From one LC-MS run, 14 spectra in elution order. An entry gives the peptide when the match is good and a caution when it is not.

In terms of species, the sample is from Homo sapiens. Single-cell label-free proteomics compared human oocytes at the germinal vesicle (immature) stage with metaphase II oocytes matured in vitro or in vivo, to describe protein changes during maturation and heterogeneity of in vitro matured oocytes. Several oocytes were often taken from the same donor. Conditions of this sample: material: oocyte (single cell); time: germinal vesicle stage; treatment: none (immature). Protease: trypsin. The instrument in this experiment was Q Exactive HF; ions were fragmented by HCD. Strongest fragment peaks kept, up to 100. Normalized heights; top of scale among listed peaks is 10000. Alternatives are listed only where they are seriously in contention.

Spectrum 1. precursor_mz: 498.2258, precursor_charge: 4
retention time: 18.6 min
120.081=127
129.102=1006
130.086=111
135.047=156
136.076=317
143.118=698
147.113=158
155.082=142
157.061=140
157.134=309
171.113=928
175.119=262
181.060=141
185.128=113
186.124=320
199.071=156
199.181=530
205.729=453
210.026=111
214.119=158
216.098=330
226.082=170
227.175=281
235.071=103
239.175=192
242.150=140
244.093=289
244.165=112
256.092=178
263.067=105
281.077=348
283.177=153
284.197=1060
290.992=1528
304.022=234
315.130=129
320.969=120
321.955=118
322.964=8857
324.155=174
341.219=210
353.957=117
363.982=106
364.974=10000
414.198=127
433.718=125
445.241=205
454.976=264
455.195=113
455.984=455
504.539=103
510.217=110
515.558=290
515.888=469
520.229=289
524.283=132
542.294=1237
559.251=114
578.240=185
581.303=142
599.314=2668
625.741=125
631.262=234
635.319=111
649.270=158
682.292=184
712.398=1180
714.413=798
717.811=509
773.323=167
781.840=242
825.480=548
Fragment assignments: 175.119 (y1 +R), 520.229 (y4 +GQC[Carbamidomethyl]), 649.270 (y5 +E), 578.240 (y10++), 682.292 (y12++ +AH), 455.195 (y12+++), 717.811 (y13++ +A), 781.840 (y14++ +Q), 559.251 (y15+++ +I), 244.093 (b2 +NE), 315.130 (b3 +A), 631.262 (y5-H2O), 773.323 (y14-NH3++), 226.082 (b2-H2O), 216.098 (a2)
Best candidate: NEAIQAAHDAVAQEGQC[Carbamidomethyl]R plus a sodium ion in place of a proton (+21.982 Da), site not determined (0.40); or something else (0.60)
Measured neutral mass: 1988.874 Da

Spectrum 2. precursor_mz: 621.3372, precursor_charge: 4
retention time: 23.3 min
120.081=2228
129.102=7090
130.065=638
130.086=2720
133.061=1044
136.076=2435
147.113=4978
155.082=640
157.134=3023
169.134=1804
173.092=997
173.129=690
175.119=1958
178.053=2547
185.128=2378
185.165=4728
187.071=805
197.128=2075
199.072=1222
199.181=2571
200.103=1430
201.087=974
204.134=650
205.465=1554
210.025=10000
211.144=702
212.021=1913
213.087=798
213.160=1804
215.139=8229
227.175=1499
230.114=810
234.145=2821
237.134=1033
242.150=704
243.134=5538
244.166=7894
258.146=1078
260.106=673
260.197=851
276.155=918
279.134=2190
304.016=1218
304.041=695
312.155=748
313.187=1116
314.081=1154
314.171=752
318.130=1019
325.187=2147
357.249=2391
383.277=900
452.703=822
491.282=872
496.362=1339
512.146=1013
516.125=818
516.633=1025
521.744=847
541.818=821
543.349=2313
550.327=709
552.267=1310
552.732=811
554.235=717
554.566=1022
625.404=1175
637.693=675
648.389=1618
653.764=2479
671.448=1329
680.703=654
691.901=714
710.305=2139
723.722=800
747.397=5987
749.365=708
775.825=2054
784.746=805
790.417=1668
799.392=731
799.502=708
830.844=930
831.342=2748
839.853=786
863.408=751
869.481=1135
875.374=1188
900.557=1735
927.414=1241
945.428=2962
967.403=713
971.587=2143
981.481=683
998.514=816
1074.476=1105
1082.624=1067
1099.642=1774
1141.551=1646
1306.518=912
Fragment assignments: 147.113 (y1 +K), 234.145 (y2 +S), 543.349 (y5 +PLV), 671.448 (y6 +K), 799.502 (y7 +Q), 900.557 (y8 +T), 971.587 (y9 +A), 1099.642 (y10 +Q), 550.327 (y10++), 648.389 (y12++ +PV), 691.901 (y13++ +S), 243.134 (b2 +LE), 314.171 (b3 +A), 129.102 (y1-H2O), 130.086 (y1-NH3), 1082.624 (y10-NH3), 541.818 (y10-NH3++), 215.139 (a2), 325.187 (int. PVQ)
Best candidate: LEAEEGRNSLSPVQATQKPLVSK picked at isotope +1 (0.45); or LEAEEGRN[Deamidated]SLSPVQATQKPLVSK (0.40); or something else (0.15)
Protein match: Ladinin-1 (LAD1, O00515)
Protein positions: 113-135
Measured neutral mass: 2481.320 Da (M+1 peak)

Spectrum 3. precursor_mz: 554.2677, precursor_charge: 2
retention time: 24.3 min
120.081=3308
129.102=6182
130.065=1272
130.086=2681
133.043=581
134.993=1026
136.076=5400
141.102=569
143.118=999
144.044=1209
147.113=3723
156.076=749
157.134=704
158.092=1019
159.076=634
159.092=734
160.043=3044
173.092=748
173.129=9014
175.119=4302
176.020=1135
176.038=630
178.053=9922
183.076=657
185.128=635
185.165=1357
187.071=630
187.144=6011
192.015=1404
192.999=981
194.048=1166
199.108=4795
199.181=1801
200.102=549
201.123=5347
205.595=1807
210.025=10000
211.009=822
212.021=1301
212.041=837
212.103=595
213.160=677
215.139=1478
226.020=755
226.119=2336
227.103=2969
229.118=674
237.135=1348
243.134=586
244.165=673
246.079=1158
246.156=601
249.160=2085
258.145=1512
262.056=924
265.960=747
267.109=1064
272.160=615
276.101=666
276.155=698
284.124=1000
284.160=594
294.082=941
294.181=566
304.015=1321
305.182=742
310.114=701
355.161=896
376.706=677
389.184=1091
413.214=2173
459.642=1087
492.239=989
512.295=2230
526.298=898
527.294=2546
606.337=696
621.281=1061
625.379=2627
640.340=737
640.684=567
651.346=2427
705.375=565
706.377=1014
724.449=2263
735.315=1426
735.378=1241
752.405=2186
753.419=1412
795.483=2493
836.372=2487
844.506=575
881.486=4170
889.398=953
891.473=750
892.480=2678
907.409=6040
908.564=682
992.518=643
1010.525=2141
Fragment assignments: 175.119 (y1 +R), 492.239 (y3 +MW), 621.281 (y4 +E), 836.372 (y6 +TN), 907.409 (y7 +A), 201.123 (b2 +SL), 272.160 (b3 +A), 158.092 (y1-NH3), 889.398 (y7-H2O), 173.129 (a2), 244.165 (a3), 159.092 (imm W)
Best candidate: SLATNEMWR (0.99)
Modified residues: none
Precursor error: +2.7 ppm
Protein match: Single-stranded DNA-binding protein, mitochondrial (SSBP1, Q04837)
Protein positions: 58-66
Measured neutral mass: 1106.521 Da

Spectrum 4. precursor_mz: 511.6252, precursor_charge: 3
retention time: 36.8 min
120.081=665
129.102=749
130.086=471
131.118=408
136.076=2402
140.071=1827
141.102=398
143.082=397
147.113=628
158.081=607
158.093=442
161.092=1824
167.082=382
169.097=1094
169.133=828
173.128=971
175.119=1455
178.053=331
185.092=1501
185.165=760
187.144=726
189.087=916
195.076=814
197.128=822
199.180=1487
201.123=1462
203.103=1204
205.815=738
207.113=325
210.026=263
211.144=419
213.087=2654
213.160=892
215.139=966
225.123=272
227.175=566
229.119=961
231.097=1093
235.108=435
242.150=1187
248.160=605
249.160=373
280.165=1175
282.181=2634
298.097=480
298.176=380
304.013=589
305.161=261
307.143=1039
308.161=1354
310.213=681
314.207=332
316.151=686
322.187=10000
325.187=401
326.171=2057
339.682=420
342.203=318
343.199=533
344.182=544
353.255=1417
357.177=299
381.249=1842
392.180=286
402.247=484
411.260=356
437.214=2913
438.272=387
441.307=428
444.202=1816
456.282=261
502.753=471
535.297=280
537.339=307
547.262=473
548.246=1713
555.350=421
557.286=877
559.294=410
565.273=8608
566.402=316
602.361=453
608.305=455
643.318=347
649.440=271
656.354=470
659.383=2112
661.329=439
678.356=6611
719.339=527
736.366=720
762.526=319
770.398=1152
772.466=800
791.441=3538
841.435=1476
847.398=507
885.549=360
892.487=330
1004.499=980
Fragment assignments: 147.113 (y1 +K), 248.160 (y2 +T), 608.305 (y5 +C[Carbamidomethyl]SI), 736.366 (y6 +Q), 242.150 (b2 +LQ), 343.199 (b3 +T), 456.282 (b4 +L), 555.350 (b5 +V), 129.102 (y1-H2O), 130.086 (y1-NH3), 719.339 (y6-NH3), 847.398 (y7-NH3), 225.123 (b2-NH3), 325.187 (b3-H2O), 326.171 (b3-NH3), 438.272 (b4-H2O), 537.339 (b5-H2O)
Best candidate: LQTLVLQQC[Carbamidomethyl]SITK picked at isotope +1 (0.90)
Modified residues: carbamidomethylation on C9
Protein match: NACHT, LRR and PYD domains-containing protein 7 (NLRP7, Q8WX94)
Protein positions: 877-889
Measured neutral mass: 1531.854 Da (M+1 peak)

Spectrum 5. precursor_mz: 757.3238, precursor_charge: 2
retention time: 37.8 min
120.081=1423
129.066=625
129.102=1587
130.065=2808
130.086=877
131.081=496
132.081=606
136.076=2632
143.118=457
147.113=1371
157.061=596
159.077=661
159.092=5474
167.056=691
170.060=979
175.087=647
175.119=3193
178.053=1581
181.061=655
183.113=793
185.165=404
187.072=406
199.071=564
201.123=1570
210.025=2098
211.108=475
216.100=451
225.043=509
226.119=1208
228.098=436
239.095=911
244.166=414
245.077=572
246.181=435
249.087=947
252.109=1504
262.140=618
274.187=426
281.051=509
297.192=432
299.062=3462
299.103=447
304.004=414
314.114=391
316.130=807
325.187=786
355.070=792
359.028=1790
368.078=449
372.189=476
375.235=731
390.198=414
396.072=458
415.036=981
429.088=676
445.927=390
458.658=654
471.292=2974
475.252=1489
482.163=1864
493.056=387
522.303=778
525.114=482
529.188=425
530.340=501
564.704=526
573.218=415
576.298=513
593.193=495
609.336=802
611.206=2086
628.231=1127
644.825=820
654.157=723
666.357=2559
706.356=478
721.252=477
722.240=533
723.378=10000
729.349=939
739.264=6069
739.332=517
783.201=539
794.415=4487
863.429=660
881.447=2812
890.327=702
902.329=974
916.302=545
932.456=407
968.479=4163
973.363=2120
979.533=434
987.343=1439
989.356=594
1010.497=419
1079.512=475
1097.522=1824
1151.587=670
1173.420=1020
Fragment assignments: 147.113 (y1 +K), 246.181 (y2 +V), 471.292 (y4 +PQ), 396.072 (b3 +VNE[Cation:Fe]), 525.114 (b4 +E), 654.157 (b5 +E), 783.201 (b6 +E), 129.102 (y1-H2O), 130.086 (y1-NH3), 368.078 (a3), 120.081 (imm F)
Best candidate: VNEEEEFIPQVK + an iron(III) ion in place of three protons (+52.911 Da) (site open) (0.40); or something else (0.60)
Measured neutral mass: 1512.633 Da

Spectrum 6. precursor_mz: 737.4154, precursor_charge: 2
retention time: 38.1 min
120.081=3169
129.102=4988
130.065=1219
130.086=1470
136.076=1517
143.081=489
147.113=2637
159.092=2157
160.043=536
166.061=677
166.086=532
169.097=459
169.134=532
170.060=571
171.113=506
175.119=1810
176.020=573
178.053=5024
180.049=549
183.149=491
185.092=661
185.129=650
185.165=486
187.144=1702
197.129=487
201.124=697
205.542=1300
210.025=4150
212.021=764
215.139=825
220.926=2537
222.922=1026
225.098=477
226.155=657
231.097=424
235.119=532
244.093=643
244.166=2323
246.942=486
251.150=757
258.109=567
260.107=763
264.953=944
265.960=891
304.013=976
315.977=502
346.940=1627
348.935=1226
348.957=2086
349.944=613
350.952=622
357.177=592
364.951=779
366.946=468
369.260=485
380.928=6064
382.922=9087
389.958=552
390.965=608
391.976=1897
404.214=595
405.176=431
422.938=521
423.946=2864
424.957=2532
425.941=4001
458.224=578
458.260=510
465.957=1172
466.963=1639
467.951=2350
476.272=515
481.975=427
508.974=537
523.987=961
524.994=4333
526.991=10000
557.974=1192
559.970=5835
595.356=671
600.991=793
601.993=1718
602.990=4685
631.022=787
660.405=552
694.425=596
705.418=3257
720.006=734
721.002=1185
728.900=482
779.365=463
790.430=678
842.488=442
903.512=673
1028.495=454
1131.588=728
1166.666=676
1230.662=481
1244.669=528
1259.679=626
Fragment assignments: 147.113 (y1 +K), 790.430 (y7), 903.512 (y8 +L), 1259.679 (y11 +DQL), 215.139 (b2 +TI), 458.224 (b4 +DQ), 129.102 (y1-H2O), 130.086 (y1-NH3), 197.129 (b2-H2O), 187.144 (a2), 728.900 (parent-NH3++)
Best candidate: TIDQLLADESLKK (0.55); or something else (0.45)
Measured neutral mass: 1472.816 Da

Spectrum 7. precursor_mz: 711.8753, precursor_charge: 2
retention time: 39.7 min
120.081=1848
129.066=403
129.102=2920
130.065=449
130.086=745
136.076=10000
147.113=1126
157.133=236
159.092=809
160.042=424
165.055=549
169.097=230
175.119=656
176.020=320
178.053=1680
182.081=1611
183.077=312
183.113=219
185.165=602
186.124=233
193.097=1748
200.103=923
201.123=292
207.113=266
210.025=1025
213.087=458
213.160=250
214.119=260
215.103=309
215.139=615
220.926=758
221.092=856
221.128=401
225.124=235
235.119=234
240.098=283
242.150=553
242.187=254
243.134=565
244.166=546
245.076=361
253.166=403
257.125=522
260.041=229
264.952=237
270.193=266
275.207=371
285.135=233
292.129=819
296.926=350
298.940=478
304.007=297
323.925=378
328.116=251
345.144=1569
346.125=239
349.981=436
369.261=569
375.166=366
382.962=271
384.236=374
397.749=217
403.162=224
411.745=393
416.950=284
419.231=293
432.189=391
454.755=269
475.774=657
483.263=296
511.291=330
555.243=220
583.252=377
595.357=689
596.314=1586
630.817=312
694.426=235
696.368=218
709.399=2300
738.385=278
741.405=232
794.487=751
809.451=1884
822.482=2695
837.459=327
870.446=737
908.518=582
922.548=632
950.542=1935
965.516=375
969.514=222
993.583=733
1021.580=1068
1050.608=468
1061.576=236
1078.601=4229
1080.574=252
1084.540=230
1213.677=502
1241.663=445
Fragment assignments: 182.081 (y1 +Y), 345.144 (y2 +Y), 270.193 (b2 +LR), 384.236 (b3 +N), 596.314 (b5 +PD), 709.399 (b6 +L), 822.482 (b7 +I), 411.745 (b7++), 950.542 (b8 +Q), 475.774 (b8++), 1021.580 (b9 +A), 511.291 (b9++), 1078.601 (b10 +G), 1241.663 (b11 +Y), 253.166 (b2-NH3), 1061.576 (b10-NH3), 794.487 (a7), 922.548 (a8), 993.583 (a9), 1050.608 (a10), 1213.677 (a11), 129.066 (int. AG), 193.097 (int. GY-CO), 200.103 (int. QA), 213.087 (int. PD), 221.092 (int. GY), 242.150 (int. IQ), 257.125 (int. QAG), 292.129 (int. AGY), 136.076 (imm Y)
Best candidate: LRNPDLIQAGYY (0.99)
Modified residues: none
Precursor error: +4.0 ppm
Protein match: NACHT, LRR and PYD domains-containing protein 2 (NLRP2, Q9NX02)
Protein positions: 545-556
Measured neutral mass: 1421.736 Da

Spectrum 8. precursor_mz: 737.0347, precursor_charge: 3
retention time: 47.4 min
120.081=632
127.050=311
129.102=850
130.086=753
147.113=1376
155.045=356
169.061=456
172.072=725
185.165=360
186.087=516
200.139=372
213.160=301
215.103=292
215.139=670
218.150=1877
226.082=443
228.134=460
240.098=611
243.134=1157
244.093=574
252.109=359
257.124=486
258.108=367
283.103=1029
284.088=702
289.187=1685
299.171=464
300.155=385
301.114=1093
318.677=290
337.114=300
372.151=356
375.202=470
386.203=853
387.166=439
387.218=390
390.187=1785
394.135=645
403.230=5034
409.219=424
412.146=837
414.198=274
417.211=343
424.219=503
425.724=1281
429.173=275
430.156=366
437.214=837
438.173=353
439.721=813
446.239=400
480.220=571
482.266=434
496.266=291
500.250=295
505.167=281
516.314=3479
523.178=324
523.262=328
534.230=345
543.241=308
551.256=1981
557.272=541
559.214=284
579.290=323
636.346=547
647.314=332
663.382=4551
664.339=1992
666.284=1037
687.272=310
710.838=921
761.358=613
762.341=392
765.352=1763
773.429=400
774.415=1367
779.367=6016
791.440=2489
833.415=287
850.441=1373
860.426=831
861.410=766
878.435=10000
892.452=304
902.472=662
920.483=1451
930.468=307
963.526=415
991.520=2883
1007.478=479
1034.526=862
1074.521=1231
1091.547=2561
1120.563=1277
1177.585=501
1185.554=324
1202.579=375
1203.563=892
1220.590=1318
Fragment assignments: none
Best candidate: unassigned
Measured neutral mass: 2208.082 Da

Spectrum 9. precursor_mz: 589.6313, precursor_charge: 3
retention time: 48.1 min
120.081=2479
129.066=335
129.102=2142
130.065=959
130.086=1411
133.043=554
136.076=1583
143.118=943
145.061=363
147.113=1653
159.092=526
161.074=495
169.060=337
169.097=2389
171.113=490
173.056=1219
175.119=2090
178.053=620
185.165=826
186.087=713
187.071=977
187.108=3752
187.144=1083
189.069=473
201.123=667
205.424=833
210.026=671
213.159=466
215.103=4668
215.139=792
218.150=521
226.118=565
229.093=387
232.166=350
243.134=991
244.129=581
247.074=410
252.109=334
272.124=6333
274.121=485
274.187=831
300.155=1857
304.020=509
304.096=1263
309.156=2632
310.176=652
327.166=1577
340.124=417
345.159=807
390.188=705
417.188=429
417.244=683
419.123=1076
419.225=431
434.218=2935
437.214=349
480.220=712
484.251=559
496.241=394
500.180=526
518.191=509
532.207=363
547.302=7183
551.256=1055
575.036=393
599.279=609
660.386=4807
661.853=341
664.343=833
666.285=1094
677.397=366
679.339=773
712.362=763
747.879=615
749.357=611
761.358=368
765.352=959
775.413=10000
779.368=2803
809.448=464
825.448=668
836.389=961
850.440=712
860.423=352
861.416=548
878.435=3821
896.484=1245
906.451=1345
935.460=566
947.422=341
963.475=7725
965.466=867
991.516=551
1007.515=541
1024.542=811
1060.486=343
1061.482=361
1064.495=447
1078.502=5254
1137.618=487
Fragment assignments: 147.113 (y1 +K), 218.150 (y2 +A), 484.251 (y4 +HE), 599.279 (y5 +D), 712.362 (y6 +L), 825.448 (y7 +L), 896.484 (y8 +A), 1024.542 (y9 +Q), 1137.618 (y10 +L), 661.853 (y12++ +GQ), 747.879 (y14++ +GD), 173.056 (b2 +DG), 272.124 (b3 +V), 129.102 (y1-H2O), 130.086 (y1-NH3), 201.123 (y2-NH3), 1007.515 (y9-NH3), 145.061 (a2), 244.129 (a3)
Best candidate: DGVGDGQLQALLDHEAK picked at isotope +1 (0.90)
Modified residues: none
Protein match: Piwi-like protein 3 (PIWIL3, Q7Z3Z3)
Protein positions: 724-740
Measured neutral mass: 1765.872 Da (M+1 peak)

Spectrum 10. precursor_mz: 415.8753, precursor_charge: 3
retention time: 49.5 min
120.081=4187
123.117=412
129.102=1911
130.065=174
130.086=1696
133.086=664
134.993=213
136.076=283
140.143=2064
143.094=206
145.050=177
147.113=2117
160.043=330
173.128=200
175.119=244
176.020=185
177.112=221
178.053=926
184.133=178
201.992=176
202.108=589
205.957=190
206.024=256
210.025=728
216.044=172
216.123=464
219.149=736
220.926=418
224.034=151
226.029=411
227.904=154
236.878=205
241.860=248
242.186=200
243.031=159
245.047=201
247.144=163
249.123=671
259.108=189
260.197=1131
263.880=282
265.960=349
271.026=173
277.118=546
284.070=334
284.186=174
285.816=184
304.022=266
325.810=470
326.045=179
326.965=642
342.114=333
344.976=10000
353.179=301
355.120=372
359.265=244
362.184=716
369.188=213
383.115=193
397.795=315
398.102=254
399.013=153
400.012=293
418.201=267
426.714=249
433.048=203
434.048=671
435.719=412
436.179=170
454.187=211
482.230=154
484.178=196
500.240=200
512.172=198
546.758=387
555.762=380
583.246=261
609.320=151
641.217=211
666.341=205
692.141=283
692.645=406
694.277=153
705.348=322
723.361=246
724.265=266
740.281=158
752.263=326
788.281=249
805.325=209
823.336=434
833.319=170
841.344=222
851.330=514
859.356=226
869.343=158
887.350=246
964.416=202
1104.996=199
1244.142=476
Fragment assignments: 147.113 (y1 +K), 260.197 (y2 +L), 359.265 (y3 +V), 609.320 (y5 +PE[Cation:Al]), 666.341 (y6 +G), 723.361 (y7 +G), 362.184 (y7++), 435.719 (y8++ +F), 500.240 (y9++ +E), 247.144 (b2 +VF), 887.350 (b8), 129.102 (y1-H2O), 130.086 (y1-NH3), 242.186 (y2-H2O), 705.348 (y7-H2O), 353.179 (y7-H2O++), 426.714 (y8-H2O++), 869.343 (b8-H2O), 219.149 (a2), 859.356 (a8), 120.081 (imm F)
Best candidate: VFEFGGPEVLK + an aluminium ion in place of three protons (+23.958 Da) (site open) (0.90)
Protein match: Quinone oxidoreductase (CRYZ, Q08257)
Protein positions: 13-23
Measured neutral mass: 1244.604 Da

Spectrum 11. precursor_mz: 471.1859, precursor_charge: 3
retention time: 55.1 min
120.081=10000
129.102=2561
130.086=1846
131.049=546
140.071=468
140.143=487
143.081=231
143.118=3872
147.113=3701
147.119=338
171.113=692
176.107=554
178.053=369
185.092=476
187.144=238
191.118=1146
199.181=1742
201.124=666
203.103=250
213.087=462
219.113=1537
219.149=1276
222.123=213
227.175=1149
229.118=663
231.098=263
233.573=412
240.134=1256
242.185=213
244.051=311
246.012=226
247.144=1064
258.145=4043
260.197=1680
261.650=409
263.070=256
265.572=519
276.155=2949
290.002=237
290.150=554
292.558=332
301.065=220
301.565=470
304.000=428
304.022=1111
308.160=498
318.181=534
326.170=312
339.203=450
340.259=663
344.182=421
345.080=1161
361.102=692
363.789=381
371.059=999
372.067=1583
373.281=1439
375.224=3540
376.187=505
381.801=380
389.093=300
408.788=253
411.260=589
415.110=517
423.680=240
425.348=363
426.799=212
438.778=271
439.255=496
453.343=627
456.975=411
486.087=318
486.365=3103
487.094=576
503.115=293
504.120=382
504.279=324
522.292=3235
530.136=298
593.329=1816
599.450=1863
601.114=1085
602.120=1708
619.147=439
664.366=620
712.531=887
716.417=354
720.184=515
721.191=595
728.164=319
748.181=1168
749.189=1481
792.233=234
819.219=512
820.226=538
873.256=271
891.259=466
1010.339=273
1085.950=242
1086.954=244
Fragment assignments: 147.113 (y1 +K), 276.155 (y2 +E), 375.224 (y3 +V), 522.292 (y4 +F), 261.650 (y4++), 593.329 (y5 +A), 664.366 (y6 +A), 171.113 (b2 +AV), 486.087 (b4 +M[Oxidation]D[Cation:Fe]), 601.114 (b5 +D), 748.181 (b6 +F), 819.219 (b7 +A), 129.102 (y1-H2O), 130.086 (y1-NH3), 258.145 (y2-H2O), 504.279 (y4-H2O), 143.118 (a2), 290.150 (a3), 720.184 (a6), 143.081 (int. AA), 191.118 (int. FA-CO), 201.124 (int. VE-CO), 219.113 (int. FA), 219.149 (int. FV-CO), 229.118 (int. VE), 247.144 (int. FV), 318.181 (int. AFV), 376.187 (int. FVE), 120.081 (imm F), 820.226 (b7 M+1)
Best candidate: AVM[Oxidation]DDFAAFVEK with an iron(III) ion in place of three protons (+52.911 Da); the site is not settled (0.90)
Protein match: Albumin (ALB, P02768)
Protein positions: 570-581
Measured neutral mass: 1410.536 Da

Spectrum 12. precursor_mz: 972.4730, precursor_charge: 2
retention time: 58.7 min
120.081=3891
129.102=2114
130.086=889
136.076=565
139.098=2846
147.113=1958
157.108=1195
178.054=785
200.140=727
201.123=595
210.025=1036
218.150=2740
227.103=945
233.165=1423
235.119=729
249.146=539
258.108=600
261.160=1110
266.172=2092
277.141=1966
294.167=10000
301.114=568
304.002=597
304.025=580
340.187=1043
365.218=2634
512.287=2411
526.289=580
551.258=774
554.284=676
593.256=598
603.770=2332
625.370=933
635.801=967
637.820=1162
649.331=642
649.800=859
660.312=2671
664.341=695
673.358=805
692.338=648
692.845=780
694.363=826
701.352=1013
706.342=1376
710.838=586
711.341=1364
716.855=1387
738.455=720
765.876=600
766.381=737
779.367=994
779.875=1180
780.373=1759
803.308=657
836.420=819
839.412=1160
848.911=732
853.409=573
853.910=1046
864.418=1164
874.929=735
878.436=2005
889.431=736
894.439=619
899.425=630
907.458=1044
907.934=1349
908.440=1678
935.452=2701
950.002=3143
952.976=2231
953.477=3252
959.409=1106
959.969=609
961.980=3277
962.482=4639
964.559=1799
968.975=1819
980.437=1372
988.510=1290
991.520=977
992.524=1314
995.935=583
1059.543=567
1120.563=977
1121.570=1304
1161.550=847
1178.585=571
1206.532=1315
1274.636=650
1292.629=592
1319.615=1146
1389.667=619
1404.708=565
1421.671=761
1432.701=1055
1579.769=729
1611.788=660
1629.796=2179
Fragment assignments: 147.113 (y1 +K), 218.150 (y2 +A), 673.358 (y7), 889.431 (y9 +SE), 1059.543 (y11 +AV), 1319.615 (y13 +EM), 660.312 (y13++), 1432.701 (y14 +L), 716.855 (y14++), 907.458 (y18++), 258.108 (b3 +EAG), 635.801 (b12++), 129.102 (y1-H2O), 130.086 (y1-NH3), 200.140 (y2-H2O), 201.123 (y2-NH3)
Best candidate: EAGRPLEMAVSEPEASAAK picked at isotope +1 (0.75); or something else (0.25)
Measured neutral mass: 1942.931 Da (M+1 peak)

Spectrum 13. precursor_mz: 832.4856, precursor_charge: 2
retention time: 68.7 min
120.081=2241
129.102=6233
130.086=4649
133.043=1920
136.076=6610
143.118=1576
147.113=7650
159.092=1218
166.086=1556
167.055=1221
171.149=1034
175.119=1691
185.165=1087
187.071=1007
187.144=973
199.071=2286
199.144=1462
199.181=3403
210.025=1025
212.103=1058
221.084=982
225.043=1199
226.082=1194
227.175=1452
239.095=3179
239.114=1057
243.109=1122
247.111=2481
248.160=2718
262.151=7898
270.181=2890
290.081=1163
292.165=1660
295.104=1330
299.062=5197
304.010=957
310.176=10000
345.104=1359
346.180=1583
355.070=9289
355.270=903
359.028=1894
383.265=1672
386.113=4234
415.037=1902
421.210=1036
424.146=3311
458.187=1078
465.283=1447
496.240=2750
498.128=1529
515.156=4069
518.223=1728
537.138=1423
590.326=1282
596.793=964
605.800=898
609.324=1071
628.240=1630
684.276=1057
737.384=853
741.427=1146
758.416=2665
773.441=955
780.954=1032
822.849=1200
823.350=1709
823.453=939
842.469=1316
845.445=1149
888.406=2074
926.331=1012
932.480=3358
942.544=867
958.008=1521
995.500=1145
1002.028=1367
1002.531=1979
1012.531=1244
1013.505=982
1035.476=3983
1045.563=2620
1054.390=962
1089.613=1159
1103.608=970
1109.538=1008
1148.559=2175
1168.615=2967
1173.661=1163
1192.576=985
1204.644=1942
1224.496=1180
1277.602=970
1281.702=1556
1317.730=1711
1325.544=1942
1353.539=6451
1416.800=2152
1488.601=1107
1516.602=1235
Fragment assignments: 147.113 (y1 +K), 248.160 (y2 +T), 1012.531 (y10), 1168.615 (y12 +GV), 1281.702 (y13 +I), 199.144 (b2 +VV), 270.181 (b3 +A), 383.265 (b4 +L), 1103.608 (b12), 1204.644 (b13 +T), 1317.730 (b14 +L), 1416.800 (b15 +V), 129.102 (y1-H2O), 130.086 (y1-NH3), 995.500 (y10-NH3), 171.149 (a2), 355.270 (a4)
Best candidate: VVALIGVATAADTLVTK, carrying a sodium ion in place of a proton (+21.982 Da) at an undetermined site (0.90)
Protein match: Palmitoyl-protein thioesterase ABHD10, mitochondrial (ABHD10, Q9NUJ1)
Protein positions: 169-185
Measured neutral mass: 1662.957 Da

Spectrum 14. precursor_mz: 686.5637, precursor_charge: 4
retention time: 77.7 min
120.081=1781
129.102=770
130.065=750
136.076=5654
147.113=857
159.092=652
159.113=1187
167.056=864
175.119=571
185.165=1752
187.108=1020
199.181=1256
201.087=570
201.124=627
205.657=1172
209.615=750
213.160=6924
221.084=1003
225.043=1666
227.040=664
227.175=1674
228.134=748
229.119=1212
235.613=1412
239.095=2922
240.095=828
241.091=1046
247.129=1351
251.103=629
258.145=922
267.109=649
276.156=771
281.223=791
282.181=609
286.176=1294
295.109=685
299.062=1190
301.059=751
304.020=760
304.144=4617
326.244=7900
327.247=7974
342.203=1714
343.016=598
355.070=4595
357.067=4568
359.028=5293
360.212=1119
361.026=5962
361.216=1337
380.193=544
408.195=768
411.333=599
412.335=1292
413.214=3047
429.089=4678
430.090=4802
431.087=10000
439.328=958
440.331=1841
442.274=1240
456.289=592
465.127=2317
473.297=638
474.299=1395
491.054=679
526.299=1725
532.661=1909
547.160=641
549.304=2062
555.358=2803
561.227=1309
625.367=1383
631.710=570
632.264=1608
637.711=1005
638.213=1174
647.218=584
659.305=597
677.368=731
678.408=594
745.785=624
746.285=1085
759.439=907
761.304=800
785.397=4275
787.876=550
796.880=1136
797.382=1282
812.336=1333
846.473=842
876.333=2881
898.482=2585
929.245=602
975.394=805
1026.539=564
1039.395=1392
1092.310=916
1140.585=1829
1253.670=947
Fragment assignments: 147.113 (y1 +K), 276.156 (y2 +E), 413.214 (y3 +H), 526.299 (y4 +L), 625.367 (y5 +V), 785.397 (y6 +C[Carbamidomethyl]), 898.482 (y7 +L), 1026.539 (y8 +Q), 1140.585 (y9 +N), 1253.670 (y10 +L), 304.144 (b2 +RM[Oxidation]), 561.227 (b4 +PC[Carbamidomethyl]), 632.264 (b5 +A), 761.304 (b6 +E), 929.245 (b7 +D[Cation:Fe]), 465.127 (b7++), 1092.310 (b8 +Y), 745.785 (b12++), 129.102 (y1-H2O), 258.145 (y2-H2O), 637.711 (b10-H2O++), 286.176 (int. SVV), 380.193 (int. LHE), 136.076 (imm Y), 638.213 (b10-H2O++ M+1), 746.285 (b12++ M+1)
Best candidate: RM[Oxidation]PC[Carbamidomethyl]AEDYLSVVLNQLC[Carbamidomethyl]VLHEK with an iron(III) ion in place of three protons (+52.911 Da); the site is not settled (0.90)
Protein match: Albumin (ALB, P02768)
Protein positions: 469-490
Measured neutral mass: 2742.226 Da